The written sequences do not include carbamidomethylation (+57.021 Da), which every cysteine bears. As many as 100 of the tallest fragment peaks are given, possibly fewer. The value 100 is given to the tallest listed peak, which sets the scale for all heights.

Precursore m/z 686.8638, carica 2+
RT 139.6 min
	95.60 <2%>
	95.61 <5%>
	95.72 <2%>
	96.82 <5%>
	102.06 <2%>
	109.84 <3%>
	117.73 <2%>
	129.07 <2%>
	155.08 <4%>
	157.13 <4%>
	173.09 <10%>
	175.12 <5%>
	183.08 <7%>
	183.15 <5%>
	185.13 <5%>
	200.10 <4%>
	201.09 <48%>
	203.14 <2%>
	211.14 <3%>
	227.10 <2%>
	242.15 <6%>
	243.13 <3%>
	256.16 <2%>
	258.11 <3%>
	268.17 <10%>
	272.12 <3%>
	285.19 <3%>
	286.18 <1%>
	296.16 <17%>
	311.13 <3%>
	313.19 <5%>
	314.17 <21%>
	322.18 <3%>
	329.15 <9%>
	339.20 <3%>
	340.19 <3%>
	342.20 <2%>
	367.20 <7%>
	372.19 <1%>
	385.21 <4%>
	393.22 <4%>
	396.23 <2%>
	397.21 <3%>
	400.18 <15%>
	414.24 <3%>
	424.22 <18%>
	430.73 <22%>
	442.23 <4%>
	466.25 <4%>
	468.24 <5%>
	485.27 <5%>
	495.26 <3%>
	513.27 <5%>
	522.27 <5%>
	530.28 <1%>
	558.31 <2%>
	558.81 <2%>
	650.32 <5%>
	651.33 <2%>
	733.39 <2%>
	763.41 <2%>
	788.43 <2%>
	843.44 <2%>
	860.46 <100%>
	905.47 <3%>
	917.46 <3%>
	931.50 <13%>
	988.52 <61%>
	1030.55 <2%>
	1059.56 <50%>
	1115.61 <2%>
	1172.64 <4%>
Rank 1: EAIAGAPLQEAFR 0.99
Elemental formula: C61H97N17O19
Calculated mass: 1371.7147 Da
Bonds covered: 11 of 12
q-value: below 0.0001
Precursor neutral mass: 1371.713 Da
Residues the ladder does not order: E1-A2
Fragment matches: 102.06 [a1+], 129.07 [internal AG], 157.13 [internal AI-CO], 173.09 [a2+], 175.12 [y1+], 183.08 [b2-H2O+], 183.15 [internal PL-CO], 185.13 [internal AI], 200.10 [internal AGA], 201.09 [b2+], 211.14 [internal PL], 242.15 [internal LQ], 256.16 [internal AIA], 258.11 [internal QE], 286.18 [a3+], 296.16 [b3-H2O+], 311.13 [internal QEA-H2O], 313.19 [internal AIAG], 314.17 [b3+], 322.18 [y2+], 329.15 [internal QEA], 339.20 [internal PLQ], 367.20 [b4-H2O+], 385.21 [b4+], 393.22 [y3+], 414.24 [a5+], 424.22 [b5-H2O+], 430.73 [y7++], 442.23 [b5+], 466.25 [y8++], 468.24 [internal PLQE], 485.27 [a6+], 495.26 [b6-H2O+], 513.27 [b6+], 522.27 [y4+], 530.28 [y10++], 650.32 [y5+], 763.41 [y6+], 843.44 [y7-NH3+], 860.46 [y7+], 931.50 [y8+], 988.52 [y9+], 1059.56 [y10+], 1172.64 [y11+]

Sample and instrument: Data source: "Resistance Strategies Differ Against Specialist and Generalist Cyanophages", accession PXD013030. Experimental condition: organism: Synechococcus; treatment: cyanophage infection. The protein sample was treated with trypsin for digestion. The mass spectrometer used was Q Exactive, with HCD as the fragmentation method.